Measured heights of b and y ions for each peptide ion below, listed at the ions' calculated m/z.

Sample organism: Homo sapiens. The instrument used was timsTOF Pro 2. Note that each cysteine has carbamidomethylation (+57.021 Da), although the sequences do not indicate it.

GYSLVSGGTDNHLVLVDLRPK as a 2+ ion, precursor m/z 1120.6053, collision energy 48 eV
1303.7844 1000 (y11)
513.3508 955 (y4)
628.3777 836 (y5)
937.4261 791 (b10)
1633.9020 700 (y15)
727.4461 509 (y6)
939.5986 418 (y8)
1400.6804 391 (b14)

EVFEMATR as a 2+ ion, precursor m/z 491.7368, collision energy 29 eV
607.2868 1000 (y5)
347.2037 888 (y3)
754.3552 734 (y6)
478.2442 728 (y4)
276.1666 456 (y2)
376.1867 346 (b3)
707.3069 272 (b6)
853.4236 186 (y7)

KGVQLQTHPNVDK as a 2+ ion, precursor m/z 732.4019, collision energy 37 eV
262.1397 1000 (y2)
810.4105 654 (y7)
526.3348 617 (b5)
892.4999 500 (b8)
285.1921 426 (b3)
654.3933 404 (b6)
938.4690 383 (y8)
755.4410 298 (b7)
1335.7015 277 (y12)
1051.5531 271 (y9)
572.3038 192 (y5)

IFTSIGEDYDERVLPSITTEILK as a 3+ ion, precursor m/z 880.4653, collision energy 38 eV
685.4243 1000 (y12^2)
1190.1182 930 (y21^2)
362.2074 851 (b3)
261.1598 827 (b2)
819.9041 814 (b14^2)
807.4590 707 (y14^2)
1096.0782 636 (y19^2)
888.9907 628 (y15^2)
749.9456 595 (y13^2)
449.2395 570 (b4)
501.2975 525 (y9^2)
868.4305 517 (b15^2)
562.3235 508 (b5)
713.8279 508 (b12^2)
1039.5363 508 (y18^2)
904.5350 483 (y8)
1190.5996 455 (b21^2)
748.3876 450 (b7)
1011.0255 393 (y17^2)
763.3621 364 (b13^2)
557.8395 360 (y10^2)
619.3450 331 (b6)
946.5042 326 (y16^2)
1139.5942 310 (y20^2)
373.2809 215 (y3)
1001.5878 203 (y9)
1114.6718 120 (y10)

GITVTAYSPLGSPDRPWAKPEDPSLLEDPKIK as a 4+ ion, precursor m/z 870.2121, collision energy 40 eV
1003.5459 1000 (b10)
485.3446 962 (y4)
472.2766 887 (b5)
1238.1476 787 (y22^2)
1343.2159 678 (y24^2)
543.3137 674 (b6)
272.1605 636 (b3)
740.8983 590 (y13^2)
890.4618 565 (b9)
1060.0809 552 (y18^2)
1254.6940 523 (y11)
1209.6368 506 (y21^2)
371.2289 502 (b4)
1060.5674 485 (b11)
706.3770 477 (b7)
1042.6143 439 (y9)
260.1969 393 (y2)
899.9598 389 (b17^2)
600.3715 372 (y5)
842.4982 360 (y7)
1468.2637 352 (y26^2)
1166.1208 335 (y20^2)
692.3719 331 (y12^2)
1139.6670 322 (y10)
1480.7893 310 (y13)
729.4141 297 (y6)
793.4091 251 (b8)
982.0304 243 (y17^2)
627.8506 209 (y11^2)
955.5823 138 (y8)

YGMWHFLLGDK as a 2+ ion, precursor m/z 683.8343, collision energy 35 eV
262.1397 1000 (y2)
432.2453 656 (y4)
545.3293 505 (y5)
692.3978 481 (y6)
822.3392 481 (b6)
319.1612 460 (y3)
935.4233 416 (b7)
829.4567 381 (y7)
675.2708 351 (b5)
1146.5764 330 (y9)
1105.5288 323 (b9)
352.1326 309 (b3)
1220.5558 261 (b10)
1015.5359 237 (y8)
1203.5979 186 (y10)
1048.5073 179 (b8)

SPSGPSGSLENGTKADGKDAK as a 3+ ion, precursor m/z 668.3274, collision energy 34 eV
837.9183 1000 (y17^2)
717.3652 704 (y14^2)
704.3574 698 (y7)
866.4290 682 (y18^2)
893.4161 637 (b19^2)
909.9451 598 (y19^2)
272.1241 536 (b3)
835.9026 531 (b18^2)

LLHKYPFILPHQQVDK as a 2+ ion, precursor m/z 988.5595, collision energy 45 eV
655.3926 1000 (b5)
617.3253 664 (y5)
1484.7897 431 (y12)
851.4370 414 (y7)
1321.7263 396 (y11)

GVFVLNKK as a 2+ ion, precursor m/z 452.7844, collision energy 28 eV
748.4716 1000 (y6)
304.1656 686 (b3)
389.2507 429 (y3)
758.4559 429 (b7)
601.4032 345 (y5)
502.3347 225 (y4)

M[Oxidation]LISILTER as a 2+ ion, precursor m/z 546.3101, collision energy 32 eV
374.2108 1000 (b3)
718.4094 799 (y6)
831.4935 753 (y7)
631.3774 530 (y5)
405.2092 484 (y3)
261.1267 437 (b2)
518.2933 423 (y4)
944.5775 341 (y8)
304.1616 308 (y2)
461.2428 301 (b4)

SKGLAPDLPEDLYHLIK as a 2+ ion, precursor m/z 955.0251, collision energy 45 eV
669.3566 1000 (b7)
901.5142 991 (y7)
510.3398 897 (y4)
1127.6095 744 (y9)
1452.7733 709 (y12)
1399.7103 649 (b13)
1008.5360 487 (b10)
786.4872 419 (y6)
782.4407 325 (b8)
1123.5630 316 (b11)
457.2769 94 (b5)

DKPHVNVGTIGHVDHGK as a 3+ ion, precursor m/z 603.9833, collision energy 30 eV
375.1881 1000 (y7^2)
482.2540 853 (y9^2)
555.2885 782 (y5)
628.3307 741 (b12^2)
456.2201 726 (y4)
1020.5221 726 (y10)
847.4421 645 (b8)
424.2247 589 (b8^2)
735.3840 584 (y14^2)
666.8546 563 (y13^2)
692.3475 533 (y6)
790.4206 518 (b7)
749.3689 502 (y7)
577.3093 477 (b5)
1233.6334 467 (y12)
803.9079 427 (b15^2)
735.3784 335 (b14^2)
963.5007 330 (y9)
948.4897 294 (b9)

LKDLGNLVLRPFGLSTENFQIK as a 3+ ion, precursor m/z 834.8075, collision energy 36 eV
1131.1180 1000 (y20^2)
754.4457 820 (b7)
988.5518 773 (y17^2)
863.0065 750 (b16^2)
470.2973 719 (b4)
1073.6046 539 (y19^2)
1122.6993 258 (b10)
853.5142 156 (b8)

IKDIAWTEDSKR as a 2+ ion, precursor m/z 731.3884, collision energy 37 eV
470.2973 1000 (b4)
634.3155 663 (y5)
357.2133 505 (b3)
735.3632 397 (y6)
541.3344 370 (b5)
921.4424 360 (y7)
727.4138 357 (b6)
505.2729 350 (y4)
1287.6580 290 (b11)
1220.5906 249 (y10)
1072.5310 246 (b9)
1105.5636 226 (y9)
992.4796 209 (y8)